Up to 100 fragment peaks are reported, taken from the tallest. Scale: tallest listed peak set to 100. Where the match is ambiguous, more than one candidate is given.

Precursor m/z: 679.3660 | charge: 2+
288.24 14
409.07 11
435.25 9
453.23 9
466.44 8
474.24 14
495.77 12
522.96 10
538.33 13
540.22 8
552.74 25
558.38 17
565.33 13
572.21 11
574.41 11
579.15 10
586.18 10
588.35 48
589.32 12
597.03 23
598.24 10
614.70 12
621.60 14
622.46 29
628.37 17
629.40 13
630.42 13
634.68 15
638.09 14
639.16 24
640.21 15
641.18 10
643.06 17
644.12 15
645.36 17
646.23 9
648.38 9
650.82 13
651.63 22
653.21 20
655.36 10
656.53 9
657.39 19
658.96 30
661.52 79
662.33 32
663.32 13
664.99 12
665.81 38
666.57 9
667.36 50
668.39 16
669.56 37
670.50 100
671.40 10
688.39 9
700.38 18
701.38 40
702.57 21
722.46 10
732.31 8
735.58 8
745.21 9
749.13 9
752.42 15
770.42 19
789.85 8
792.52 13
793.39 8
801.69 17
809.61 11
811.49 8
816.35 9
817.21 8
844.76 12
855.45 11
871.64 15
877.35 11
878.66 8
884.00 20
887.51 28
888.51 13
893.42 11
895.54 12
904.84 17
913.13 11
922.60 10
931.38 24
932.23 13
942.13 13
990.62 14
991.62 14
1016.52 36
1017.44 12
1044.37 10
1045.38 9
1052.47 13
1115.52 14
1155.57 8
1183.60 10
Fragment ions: y2+ at 288.24; b4-H2O+ at 453.23; y3+ at 474.24; y4+ at 588.35; y4+ 13C at 589.32; b5+ at 657.39; p-H2O++ at 670.50; y5+ at 701.38; y5+ 13C at 702.57; b6-H2O+ at 752.42; b6+ at 770.42; y6+ at 887.51; y6+ 13C at 888.51; y7+ at 1016.52; y7+ 13C at 1017.44; y8+ at 1115.52; b9+ at 1183.60
Peptide: ELVEWLNWLR
Certainty: 99%
Other contenders: n/a
Chemical formula: C65H96N16O16 | Bond coverage: 8 of 9 | Order taken from the database: E1-L2

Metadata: Enzyme used for proteolysis: trypsin. Tandem mass spectra were obtained by CID. MS2 resolution: low (0.5 m/z tolerance).